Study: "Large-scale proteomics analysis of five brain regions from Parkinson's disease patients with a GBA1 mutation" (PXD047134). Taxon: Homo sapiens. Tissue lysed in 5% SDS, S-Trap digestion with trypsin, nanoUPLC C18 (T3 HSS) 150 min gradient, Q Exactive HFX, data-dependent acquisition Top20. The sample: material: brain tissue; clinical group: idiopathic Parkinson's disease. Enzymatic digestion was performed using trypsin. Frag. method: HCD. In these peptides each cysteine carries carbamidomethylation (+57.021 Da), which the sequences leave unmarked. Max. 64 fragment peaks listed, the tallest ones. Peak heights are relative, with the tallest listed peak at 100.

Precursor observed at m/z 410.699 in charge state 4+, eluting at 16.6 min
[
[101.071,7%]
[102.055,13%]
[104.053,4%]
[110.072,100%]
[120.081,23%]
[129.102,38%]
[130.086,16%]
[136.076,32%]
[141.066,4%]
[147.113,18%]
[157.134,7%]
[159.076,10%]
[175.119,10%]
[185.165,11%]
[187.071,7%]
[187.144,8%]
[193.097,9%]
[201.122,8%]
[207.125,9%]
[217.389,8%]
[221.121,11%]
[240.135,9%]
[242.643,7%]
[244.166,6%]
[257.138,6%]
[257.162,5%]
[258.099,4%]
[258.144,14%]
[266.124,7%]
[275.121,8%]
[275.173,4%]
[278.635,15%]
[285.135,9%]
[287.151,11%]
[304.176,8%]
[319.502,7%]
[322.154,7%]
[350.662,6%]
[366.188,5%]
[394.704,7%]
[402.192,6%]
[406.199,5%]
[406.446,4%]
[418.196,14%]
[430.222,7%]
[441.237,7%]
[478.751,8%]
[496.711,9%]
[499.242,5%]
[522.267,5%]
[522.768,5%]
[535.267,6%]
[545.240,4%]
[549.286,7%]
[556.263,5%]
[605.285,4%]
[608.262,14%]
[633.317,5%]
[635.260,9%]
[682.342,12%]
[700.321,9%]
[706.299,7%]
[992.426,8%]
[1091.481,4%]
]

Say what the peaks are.
| m/z | ion |
|---|---|
| 147.113 | y1 +K |
| 275.173 | y2 +Q |
| 549.286 | y4 +HH |
| 499.242 | y8^2 |
| 304.176 | b2 +FR |
| 441.237 | b3 +H |
| 221.121 | b3^2 |
| 556.263 | b4 +D |
| 278.635 | b4^2 |
| 322.154 | b5^2 +S |
| 700.321 | b6 +G |
| 350.662 | b6^2 |
| 992.426 | b8 +YE |
| 496.711 | b8^2 |
| 1091.481 | b9 +V |
| 129.102 | y1-18 |
| 130.086 | y1-17 |
| 257.162 | y2-18 |
| 258.144 | y2-17 |
| 287.151 | b2-17 |
| 406.199 | prec-18^4 |
| 406.446 | prec-17^4 |
| 266.124 | int. HQ |
| 101.071 | imm Q |
| 102.055 | imm E |
| 110.072 | imm H |
| 120.081 | imm F |
| 136.076 | imm Y |

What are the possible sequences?
FRHDSGYEVHHQK, probability 99%

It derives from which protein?
Amyloid-beta precursor protein (APP, P05067), residues 675 to 687.

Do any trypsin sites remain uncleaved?
Missed sites: 1, after R2.